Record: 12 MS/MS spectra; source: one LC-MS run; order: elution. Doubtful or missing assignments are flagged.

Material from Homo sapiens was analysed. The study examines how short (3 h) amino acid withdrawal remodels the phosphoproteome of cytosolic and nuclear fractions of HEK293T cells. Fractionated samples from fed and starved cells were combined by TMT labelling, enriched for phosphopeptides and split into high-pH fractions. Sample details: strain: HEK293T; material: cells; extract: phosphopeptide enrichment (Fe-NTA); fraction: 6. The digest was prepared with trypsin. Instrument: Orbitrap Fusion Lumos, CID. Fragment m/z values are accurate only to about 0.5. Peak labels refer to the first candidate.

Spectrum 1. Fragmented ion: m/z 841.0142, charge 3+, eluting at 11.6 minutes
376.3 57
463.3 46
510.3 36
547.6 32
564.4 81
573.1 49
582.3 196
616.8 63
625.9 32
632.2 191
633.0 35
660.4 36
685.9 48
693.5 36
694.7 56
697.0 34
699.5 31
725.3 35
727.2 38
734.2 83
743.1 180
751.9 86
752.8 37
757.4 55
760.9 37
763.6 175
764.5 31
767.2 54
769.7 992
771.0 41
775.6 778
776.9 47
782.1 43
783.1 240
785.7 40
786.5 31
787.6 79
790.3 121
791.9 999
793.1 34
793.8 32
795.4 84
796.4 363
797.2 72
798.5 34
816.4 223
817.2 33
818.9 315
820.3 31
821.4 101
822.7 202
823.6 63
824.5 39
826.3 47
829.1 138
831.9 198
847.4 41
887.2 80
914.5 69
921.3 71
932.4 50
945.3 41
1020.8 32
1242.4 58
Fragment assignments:
- 376.3: y_1
- 463.3: y_2
- 564.4: y_3
- 693.5: y_4
- 822.7: y_5
- 751.9: y_11(2+)
- 945.3: y_14(2+)
- 632.2: b_4
- 932.4: b_6
- 582.3: b_9(2+)
- 616.8: b_10-H3PO4(2+)
- 660.4: b_11-H3PO4(2+)
- 795.4: b_5 or y_12(2+)
- 823.6: y_5 isotope
Candidates:
- (tmt)-VTSDYHSGSS(ph)SS(ph)DEETSK(tmt) 25%
- (tmt)-VTSDYHSGSSS(ph)S(ph)DEETSK(tmt) 25%
- (tmt)-VTSDYHSGS(ph)SSS(ph)DEETSK(tmt) 20%
- (tmt)-VTSDYHSGSS(ph)S(ph)SDEETSK(tmt) 5%

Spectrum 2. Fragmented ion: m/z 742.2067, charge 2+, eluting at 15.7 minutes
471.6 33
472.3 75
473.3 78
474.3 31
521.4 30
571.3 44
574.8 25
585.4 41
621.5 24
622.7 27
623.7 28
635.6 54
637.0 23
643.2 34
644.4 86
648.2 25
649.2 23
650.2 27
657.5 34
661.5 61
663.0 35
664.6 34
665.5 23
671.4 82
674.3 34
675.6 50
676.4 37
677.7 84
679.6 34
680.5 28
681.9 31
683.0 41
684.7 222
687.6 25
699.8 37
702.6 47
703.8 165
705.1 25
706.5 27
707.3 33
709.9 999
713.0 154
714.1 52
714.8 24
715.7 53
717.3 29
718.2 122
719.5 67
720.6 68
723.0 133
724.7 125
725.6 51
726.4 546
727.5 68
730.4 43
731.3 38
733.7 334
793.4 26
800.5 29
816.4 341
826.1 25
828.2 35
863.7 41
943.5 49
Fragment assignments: no ion series assigned
Candidates: no peptide assigned

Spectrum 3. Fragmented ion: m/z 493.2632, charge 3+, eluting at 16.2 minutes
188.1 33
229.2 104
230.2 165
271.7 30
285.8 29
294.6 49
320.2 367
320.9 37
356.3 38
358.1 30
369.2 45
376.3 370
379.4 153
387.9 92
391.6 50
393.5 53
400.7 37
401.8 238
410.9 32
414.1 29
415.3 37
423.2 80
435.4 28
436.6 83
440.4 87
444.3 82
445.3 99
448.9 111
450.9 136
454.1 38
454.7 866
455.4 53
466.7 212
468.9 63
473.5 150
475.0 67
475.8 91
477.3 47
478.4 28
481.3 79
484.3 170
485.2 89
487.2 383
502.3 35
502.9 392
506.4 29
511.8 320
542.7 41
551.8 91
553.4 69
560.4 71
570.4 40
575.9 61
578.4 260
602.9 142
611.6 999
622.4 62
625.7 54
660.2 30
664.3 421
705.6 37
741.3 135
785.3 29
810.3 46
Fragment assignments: no ion series assigned
Candidates: no peptide assigned

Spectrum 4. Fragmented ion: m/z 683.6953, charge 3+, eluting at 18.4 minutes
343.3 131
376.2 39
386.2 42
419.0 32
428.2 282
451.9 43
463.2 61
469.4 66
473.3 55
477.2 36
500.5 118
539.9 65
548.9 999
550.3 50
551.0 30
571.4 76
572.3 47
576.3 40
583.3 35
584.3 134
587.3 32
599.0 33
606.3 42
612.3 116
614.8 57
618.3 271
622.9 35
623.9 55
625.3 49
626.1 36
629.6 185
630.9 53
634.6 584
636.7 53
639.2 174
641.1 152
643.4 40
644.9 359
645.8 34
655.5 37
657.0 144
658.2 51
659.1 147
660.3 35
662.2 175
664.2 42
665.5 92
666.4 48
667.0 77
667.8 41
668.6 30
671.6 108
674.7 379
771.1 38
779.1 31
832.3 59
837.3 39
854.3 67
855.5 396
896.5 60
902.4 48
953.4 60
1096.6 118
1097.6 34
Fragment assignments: no ion series assigned
Candidates: not identified

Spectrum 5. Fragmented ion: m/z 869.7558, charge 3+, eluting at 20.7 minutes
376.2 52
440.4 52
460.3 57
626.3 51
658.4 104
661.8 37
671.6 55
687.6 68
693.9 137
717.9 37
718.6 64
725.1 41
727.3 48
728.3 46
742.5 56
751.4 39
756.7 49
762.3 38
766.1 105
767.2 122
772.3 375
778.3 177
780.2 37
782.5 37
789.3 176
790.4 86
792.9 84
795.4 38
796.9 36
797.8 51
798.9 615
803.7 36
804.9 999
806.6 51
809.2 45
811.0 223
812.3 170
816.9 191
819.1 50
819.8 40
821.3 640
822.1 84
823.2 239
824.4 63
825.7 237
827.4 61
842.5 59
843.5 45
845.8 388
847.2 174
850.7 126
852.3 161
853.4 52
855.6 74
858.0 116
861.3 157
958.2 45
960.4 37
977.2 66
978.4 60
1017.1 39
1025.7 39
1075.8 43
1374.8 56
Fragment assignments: no ion series assigned
Candidates: no reliable match

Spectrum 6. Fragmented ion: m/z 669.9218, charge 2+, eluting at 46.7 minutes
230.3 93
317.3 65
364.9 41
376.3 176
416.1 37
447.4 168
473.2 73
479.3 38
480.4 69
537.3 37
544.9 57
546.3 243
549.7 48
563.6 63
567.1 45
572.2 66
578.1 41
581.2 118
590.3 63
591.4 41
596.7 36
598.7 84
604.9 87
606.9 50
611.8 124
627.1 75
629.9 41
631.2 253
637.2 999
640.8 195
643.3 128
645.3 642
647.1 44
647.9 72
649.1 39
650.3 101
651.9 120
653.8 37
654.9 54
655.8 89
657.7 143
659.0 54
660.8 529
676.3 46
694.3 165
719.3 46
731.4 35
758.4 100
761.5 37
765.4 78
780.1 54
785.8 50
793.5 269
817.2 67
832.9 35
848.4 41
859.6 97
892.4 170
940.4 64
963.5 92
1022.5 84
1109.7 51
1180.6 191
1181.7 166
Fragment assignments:
- 376.3: y_1
- 447.4: y_2
- 546.3: y_3
- 645.3: y_4
- 758.4: y_5
- 859.6: y_6
- 1022.5: y_7
- 317.3: b_1
- 480.4: b_2
- 581.2: b_3
- 694.3: b_4
- 793.5: b_5
- 892.4: b_6
- 963.5: b_7
- 676.3: b_4-H2O
- 660.8: parent-H2O(2+)
Candidates:
- (tmt)-SYTLVVAK(tmt) 99%

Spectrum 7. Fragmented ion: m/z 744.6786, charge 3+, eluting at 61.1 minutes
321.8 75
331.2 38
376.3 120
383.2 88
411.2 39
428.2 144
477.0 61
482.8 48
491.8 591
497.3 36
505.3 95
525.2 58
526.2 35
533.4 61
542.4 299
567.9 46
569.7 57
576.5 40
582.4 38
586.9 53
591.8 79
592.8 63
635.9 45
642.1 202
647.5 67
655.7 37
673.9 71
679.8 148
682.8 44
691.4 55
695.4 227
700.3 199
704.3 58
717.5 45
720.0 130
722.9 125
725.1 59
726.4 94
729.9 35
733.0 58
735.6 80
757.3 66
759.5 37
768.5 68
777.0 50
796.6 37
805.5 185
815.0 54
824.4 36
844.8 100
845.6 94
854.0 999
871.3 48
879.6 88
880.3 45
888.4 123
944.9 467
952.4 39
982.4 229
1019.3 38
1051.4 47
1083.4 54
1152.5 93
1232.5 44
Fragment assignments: no ion series assigned
Candidates: unknown

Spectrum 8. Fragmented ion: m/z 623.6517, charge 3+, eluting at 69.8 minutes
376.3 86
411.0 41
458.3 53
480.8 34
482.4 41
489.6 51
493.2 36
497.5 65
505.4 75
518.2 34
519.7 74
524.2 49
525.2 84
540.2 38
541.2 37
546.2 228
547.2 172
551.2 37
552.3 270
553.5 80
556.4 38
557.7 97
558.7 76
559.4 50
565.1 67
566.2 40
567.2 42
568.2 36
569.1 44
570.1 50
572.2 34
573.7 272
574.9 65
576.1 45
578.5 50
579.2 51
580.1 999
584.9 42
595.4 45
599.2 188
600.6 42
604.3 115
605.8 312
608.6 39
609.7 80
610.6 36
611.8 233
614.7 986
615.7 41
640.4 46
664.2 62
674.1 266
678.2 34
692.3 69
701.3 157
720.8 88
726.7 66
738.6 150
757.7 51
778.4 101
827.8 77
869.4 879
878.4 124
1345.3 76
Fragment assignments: no ion series assigned
Candidates: no peptide assigned

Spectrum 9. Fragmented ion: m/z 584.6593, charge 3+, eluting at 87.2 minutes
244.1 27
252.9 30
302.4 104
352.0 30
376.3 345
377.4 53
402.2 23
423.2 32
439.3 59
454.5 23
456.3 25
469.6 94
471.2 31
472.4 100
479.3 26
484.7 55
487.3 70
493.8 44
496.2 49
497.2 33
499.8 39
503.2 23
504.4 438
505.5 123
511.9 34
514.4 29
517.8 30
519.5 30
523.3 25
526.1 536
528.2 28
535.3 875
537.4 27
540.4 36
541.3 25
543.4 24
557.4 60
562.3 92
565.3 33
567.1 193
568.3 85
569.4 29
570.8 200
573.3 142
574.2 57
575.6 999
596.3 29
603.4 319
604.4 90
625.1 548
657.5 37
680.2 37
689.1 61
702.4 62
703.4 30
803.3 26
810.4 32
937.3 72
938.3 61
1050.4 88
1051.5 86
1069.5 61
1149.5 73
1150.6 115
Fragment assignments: no ion series assigned
Candidates: not identified

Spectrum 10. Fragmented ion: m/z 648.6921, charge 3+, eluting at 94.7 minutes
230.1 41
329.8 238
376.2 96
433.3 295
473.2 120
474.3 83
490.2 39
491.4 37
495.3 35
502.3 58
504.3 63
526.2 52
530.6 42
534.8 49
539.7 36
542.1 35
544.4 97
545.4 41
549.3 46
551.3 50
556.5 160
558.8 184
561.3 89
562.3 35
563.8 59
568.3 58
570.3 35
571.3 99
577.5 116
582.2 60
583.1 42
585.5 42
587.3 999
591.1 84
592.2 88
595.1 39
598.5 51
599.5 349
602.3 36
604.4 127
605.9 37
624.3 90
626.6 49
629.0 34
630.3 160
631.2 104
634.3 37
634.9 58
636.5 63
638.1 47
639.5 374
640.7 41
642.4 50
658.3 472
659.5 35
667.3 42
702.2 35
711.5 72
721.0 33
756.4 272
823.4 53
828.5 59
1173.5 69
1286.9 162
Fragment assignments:
- 376.2: y_1
- 433.3: y_2
- 502.3: y_7(2+)
- 558.8: y_8(2+)
- 587.3: y_9(2+)
- 1286.9: y_10
- 561.3: b_3
- 658.3: b_4
- 329.8: b_4(2+)
- 828.5: b_6
- 756.4: b_12(2+)
- 630.3: a_4
- 562.3: b_3 isotope
- 659.5: b_4 isotope
Candidates:
- (tmt)-DSEPLGIEEAQIGK(tmt) 55%

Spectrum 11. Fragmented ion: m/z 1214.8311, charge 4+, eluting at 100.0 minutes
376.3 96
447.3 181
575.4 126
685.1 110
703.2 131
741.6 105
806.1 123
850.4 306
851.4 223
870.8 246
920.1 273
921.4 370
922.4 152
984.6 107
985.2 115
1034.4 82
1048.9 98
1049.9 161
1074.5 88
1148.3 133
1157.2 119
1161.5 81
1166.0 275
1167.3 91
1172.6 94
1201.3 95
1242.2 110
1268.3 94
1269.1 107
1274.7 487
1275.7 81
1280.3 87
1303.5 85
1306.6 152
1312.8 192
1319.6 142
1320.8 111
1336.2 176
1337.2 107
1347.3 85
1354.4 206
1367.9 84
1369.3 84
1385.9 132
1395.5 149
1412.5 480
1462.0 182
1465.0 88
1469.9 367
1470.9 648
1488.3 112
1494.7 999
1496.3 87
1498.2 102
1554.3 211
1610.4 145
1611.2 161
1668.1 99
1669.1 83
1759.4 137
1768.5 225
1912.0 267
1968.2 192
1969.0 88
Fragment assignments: no ion series assigned
Candidates: no reliable match

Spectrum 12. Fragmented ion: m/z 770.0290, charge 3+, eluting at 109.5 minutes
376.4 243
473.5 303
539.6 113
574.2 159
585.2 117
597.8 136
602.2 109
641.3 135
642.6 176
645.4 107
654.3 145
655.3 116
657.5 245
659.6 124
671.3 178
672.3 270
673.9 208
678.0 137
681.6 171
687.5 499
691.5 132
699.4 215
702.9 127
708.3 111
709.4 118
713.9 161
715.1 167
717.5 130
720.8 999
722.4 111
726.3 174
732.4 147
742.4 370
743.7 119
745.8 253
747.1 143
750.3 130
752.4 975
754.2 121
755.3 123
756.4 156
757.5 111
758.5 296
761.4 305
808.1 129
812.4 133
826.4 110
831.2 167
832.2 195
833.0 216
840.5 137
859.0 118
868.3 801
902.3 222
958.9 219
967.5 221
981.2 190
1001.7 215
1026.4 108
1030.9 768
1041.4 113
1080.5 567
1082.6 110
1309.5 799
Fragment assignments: no ion series assigned
Candidates: none found